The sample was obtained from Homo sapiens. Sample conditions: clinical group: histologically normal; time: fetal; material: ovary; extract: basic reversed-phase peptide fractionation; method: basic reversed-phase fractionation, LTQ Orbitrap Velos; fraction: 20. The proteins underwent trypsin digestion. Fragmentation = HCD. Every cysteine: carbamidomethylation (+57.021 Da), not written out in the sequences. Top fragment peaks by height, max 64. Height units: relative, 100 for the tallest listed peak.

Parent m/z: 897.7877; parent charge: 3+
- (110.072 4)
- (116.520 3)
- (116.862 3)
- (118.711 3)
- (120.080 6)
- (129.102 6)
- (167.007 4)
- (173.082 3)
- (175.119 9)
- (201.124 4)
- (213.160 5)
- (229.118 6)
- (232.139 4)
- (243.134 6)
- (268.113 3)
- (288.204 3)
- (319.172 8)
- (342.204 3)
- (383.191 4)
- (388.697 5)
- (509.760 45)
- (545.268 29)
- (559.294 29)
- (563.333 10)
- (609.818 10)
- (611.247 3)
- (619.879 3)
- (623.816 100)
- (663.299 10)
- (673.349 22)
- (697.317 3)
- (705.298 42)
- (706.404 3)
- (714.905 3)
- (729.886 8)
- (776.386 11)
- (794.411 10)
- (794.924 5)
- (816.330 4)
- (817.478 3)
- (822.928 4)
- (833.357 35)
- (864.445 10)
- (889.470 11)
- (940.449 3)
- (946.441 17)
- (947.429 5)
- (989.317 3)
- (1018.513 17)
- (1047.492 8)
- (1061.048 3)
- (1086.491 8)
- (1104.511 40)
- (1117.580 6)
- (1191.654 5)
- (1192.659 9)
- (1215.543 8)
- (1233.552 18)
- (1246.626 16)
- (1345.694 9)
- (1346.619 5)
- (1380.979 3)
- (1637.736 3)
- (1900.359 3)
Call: [Carbamyl]-TMHHLLLEVEVIEGTLQCPESGR 0.99
Monoisotopic mass: 2690.3156 Da; Error: +9.5 ppm; Share of listed intensity explained: 82%; Bonds covered: 17 of 22; Residues the ladder does not order: T1-L5, P19-E20
Fragment matches: 110.072 imm. H, 175.119 y1, 201.124 int EV-CO, 213.160 int VI, 229.118 int EV, 232.139 y2, 243.134 int LE, 319.172 y3, 342.204 int LEV, 388.697 b6^2, 509.760 b8^2, 545.268 y5, 559.294 b9^2, 623.816 b10^2, 663.299 b5, 673.349 b11^2, 705.298 y6, 729.886 b12^2, 776.386 b6, 794.411 b13^2, 816.330 y7-NH3, 822.928 b14^2, 833.357 y7, 864.445 b15-H2O^2, 889.470 b7, 946.441 y8, 1018.513 b8, 1047.492 y9, 1086.491 y10-H2O, 1104.511 y10, 1117.580 b9, 1215.543 y11-H2O, 1233.552 y11, 1246.626 b10, 1345.694 b11